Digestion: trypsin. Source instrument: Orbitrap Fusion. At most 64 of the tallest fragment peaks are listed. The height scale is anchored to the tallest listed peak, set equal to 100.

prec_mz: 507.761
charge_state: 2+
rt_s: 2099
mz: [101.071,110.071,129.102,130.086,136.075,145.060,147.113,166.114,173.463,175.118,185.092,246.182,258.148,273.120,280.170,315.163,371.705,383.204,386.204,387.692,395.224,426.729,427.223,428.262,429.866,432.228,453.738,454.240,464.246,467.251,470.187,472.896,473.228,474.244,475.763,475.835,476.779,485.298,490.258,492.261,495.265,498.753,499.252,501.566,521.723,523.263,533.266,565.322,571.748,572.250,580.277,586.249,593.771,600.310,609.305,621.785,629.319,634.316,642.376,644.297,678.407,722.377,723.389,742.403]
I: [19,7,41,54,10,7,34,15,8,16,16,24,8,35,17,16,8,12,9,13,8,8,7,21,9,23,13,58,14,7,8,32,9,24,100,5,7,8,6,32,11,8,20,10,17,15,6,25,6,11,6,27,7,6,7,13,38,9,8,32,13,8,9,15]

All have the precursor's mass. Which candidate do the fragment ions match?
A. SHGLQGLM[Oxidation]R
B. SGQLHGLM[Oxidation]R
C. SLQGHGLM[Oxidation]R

Final answer: B, SGQLHGLM[Oxidation]R. Counting the matched b and y ions gives 5 for A, 11 for B and 8 for C.

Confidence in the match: 0.99
Peak identities:
101.071	Q immonium
110.071	H immonium
145.060	b2
175.118	y1
273.120	b3
315.163	y5^2+
371.705	y6^2+
386.204	b4
427.223	y7-NH3^2+
428.262	y4-CH4SO
464.246	y8^2+
475.763	p-CH4SO^2+
492.261	y4
495.265	a5
498.753	p-H2O^2+
499.252	p-NH3^2+
523.263	b5
565.322	y5-CH4SO
629.319	y5
678.407	y6-CH4SO
742.403	y6